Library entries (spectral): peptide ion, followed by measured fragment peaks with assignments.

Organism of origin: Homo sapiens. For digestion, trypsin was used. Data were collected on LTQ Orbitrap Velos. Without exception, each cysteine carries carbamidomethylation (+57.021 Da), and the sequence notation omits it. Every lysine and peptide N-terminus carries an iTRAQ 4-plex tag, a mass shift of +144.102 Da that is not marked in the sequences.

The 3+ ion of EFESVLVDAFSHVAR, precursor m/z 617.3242
(110.071) 38 imm. H
(120.081) 52 imm. F
(136.076) 21
(145.108) 31 cleaved tag
(163.118) 60
(175.119) 35 y1
(185.164) 12
(187.144) 12
(197.128) 12
(203.103) 14
(215.102) 11 VD internal
(215.138) 10
(228.181) 9
(231.097) 14
(241.646) 18 y4++
(246.156) 29 y2
(274.152) 18 b1
(285.161) 17 y5++
(291.215) 82
(345.224) 22 y3
(355.217) 8
(358.698) 9 y6++
(362.255) 9
(388.269) 31
(413.183) 8
(421.227) 9
(429.089) 42
(432.184) 53
(444.223) 14
(444.277) 9
(444.467) 100
(444.599) 47
(445.784) 20
(451.247) 31
(451.726) 9 y8++
(463.302) 9
(482.284) 33 y4
(496.216) 12
(515.339) 12
(545.269) 34
(550.263) 47 b3
(553.312) 9
(563.413) 15
(569.315) 62 y5
(607.339) 24 y11++
(619.285) 67 b4-H2O
(633.873) 11
(637.295) 69 b4
(658.350) 10
(683.406) 13
(708.379) 13
(716.384) 44 y6
(718.354) 94 b5-H2O
(722.357) 10
(736.363) 74 b5
(740.359) 9
(741.393) 38
(747.926) 12
(787.418) 44 y7
(829.463) 11
(849.449) 44 b6
(886.486) 13
(902.449) 74 y8
(1001.516) 17 y9
Reliability: very strong

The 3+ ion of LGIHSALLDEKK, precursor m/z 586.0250
(110.071) 100 imm. H
(145.107) 39
(145.116) 14
(163.118) 54
(175.119) 19
(183.149) 10
(199.107) 23
(225.097) 13
(227.102) 16
(228.183) 11
(258.193) 10 b1
(282.210) 15 y2++
(283.182) 11 b4++
(291.215) 38 y1
(337.725) 12 y3-H2O++
(346.730) 38 y3++
(353.211) 15 b6-H2O++
(362.217) 18 b6++
(388.266) 14
(389.249) 11
(400.303) 26 a3
(402.245) 11
(412.250) 34
(420.219) 10
(422.255) 11
(425.210) 12
(428.299) 39 b3
(434.216) 20
(444.271) 30
(444.523) 71
(462.279) 17
(467.559) 18
(502.333) 12
(517.327) 11 y6++
(537.363) 10 a4
(539.270) 10
(547.777) 13
(548.352) 11
(549.310) 34
(552.847) 12 y7++
(562.795) 21
(563.411) 18 y2
(565.357) 15 b4
(584.308) 40
(596.362) 29 y8++
(599.386) 85
(619.776) 23
(629.320) 12
(655.884) 13 y9-H2O++
(662.394) 14
(664.892) 37 y9++
(692.457) 24 y3
(700.833) 17
(712.355) 28
(723.425) 9 b6
(730.365) 16
(730.708) 44
(749.947) 15 y11++
(776.438) 26
(806.489) 41
(825.479) 16
(889.525) 10
(920.567) 19 y5
(1191.722) 13 y8
Reliability: very strong

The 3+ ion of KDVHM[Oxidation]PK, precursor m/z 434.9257
(110.072) 28 imm. H
(145.108) 5
(145.117) 2
(163.120) 4
(166.063) 4
(193.110) 4
(194.639) 4 y2++
(209.142) 6 VH-CO internal
(220.110) 4
(221.105) 8
(228.185) 4
(230.680) 3
(236.158) 5
(237.136) 16 VH internal
(244.167) 2
(265.673) 3
(266.673) 43 b2++
(285.104) 3 HM[Oxidation] internal
(291.218) 27 y1
(302.209) 2
(304.688) 18 y4-CH4SO++
(316.208) 9 b3++
(320.174) 5
(336.687) 9 y4++
(354.223) 13 y5-CH4SO++
(361.734) 4
(362.742) 2
(369.739) 6
(370.235) 4
(370.273) 2
(370.740) 81
(375.732) 2 b4-H2O++
(383.736) 4
(384.172) 2 VHM[Oxidation] internal
(384.737) 48 b4++
(386.227) 5 y5++
(386.260) 4
(387.272) 3
(388.271) 100 y2
(391.881) 29
(404.261) 7
(407.590) 3
(412.928) 8
(413.262) 12
(413.595) 75 p-CH4SO+++
(417.311) 3 b1
(425.255) 2
(426.256) 25
(453.298) 4
(458.256) 5 b5++
(460.353) 2
(471.309) 45 y3-CH4SO
(517.297) 3 y3-H2O
(530.335) 5
(532.338) 56 b2
(535.307) 11 y3
(547.837) 11
(579.839) 4
(603.412) 8 a3
(608.369) 5 y4-CH4SO
(631.407) 23 b3
(707.440) 2 y5-CH4SO
(740.474) 3 a4
(768.467) 4 b4
Reliability: very strong

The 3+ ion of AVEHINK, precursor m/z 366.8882
(110.071) 81 imm. H
(120.081) 6
(143.118) 2
(145.108) 15 cleaved tag
(163.119) 65
(175.119) 7
(188.151) 4 a1
(195.159) 2
(214.641) 2
(216.147) 13 b1
(221.104) 3
(223.156) 3 HI-CO internal
(228.183) 7
(246.194) 2
(249.099) 3 EH-H2O internal
(251.149) 2 HI internal
(267.110) 3 EH internal
(268.160) 4
(269.168) 1
(277.165) 11
(282.158) 2 b4-H2O++
(287.221) 3 a2
(291.163) 17 b4++
(291.216) 27 y1
(301.200) 5
(315.216) 7 b2
(328.205) 3 y4++
(343.994) 2
(370.223) 2
(371.205) 2
(387.253) 2
(388.233) 25 y2-NH3
(390.426) 6
(390.487) 3
(390.574) 6
(390.629) 4
(390.647) 4
(390.703) 4
(390.745) 3
(403.254) 3
(404.273) 2
(405.259) 75 y2
(405.721) 2
(408.227) 4
(409.224) 2
(410.292) 2
(416.264) 11 a3
(437.214) 2
(442.257) 4 y6++
(444.259) 100 b3
(473.322) 2
(477.779) 3
(501.316) 2 y3-NH3
(516.274) 5
(518.344) 27 y3
(544.268) 6
(553.323) 20 a4
(556.360) 11
(563.304) 2 b4-H2O
(579.306) 1
(581.318) 26 b4
(653.332) 4
(655.404) 1 y4
(681.329) 2
Reliability: very strong

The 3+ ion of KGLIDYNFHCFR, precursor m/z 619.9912
(110.071) 26 imm. H
(120.081) 16 imm. F
(136.076) 18 imm. Y
(145.108) 9 cleaved tag
(158.093) 3 y1-NH3
(159.092) 4
(163.118) 18
(175.119) 15 y1
(234.123) 3
(237.667) 4 b2++
(251.103) 3
(278.114) 4 YN internal
(279.214) 3
(279.713) 3
(280.212) 41
(285.134) 4 FH internal
(291.215) 20
(294.210) 37 b3++
(298.097) 4 HC internal
(310.142) 20 y4++
(322.187) 10 y2
(336.755) 19
(350.752) 14 b4++
(383.676) 6 y5++
(388.668) 3
(404.300) 4
(407.264) 9
(408.265) 100 b5++
(440.696) 4 y6++
(444.278) 3
(444.469) 3
(444.587) 40
(465.190) 4 y3-NH3
(474.325) 3 b2
(475.800) 8
(482.218) 35 y3
(489.797) 12 b6++
(513.715) 3 y7-NH3++
(522.228) 5 y7++
(524.312) 3
(532.820) 3
(538.307) 3 b7-NH3++
(546.818) 23 b7++
(559.417) 11 a3
(573.297) 3
(587.414) 18 b3
(602.252) 4 y4-NH3
(613.988) 3 p-H2O+++
(614.319) 9 p-NH3+++
(618.334) 8
(629.261) 4
(666.373) 3
(671.424) 4
(700.495) 8 b4
(766.346) 24 y5
(814.525) 3
(815.523) 26 b5
(857.437) 5
(863.358) 3 y6-NH3
(880.387) 11 y6
(891.356) 4
(1043.450) 3 y7
(1092.629) 3 b7
(1158.477) 5 y8
Reliability: very strong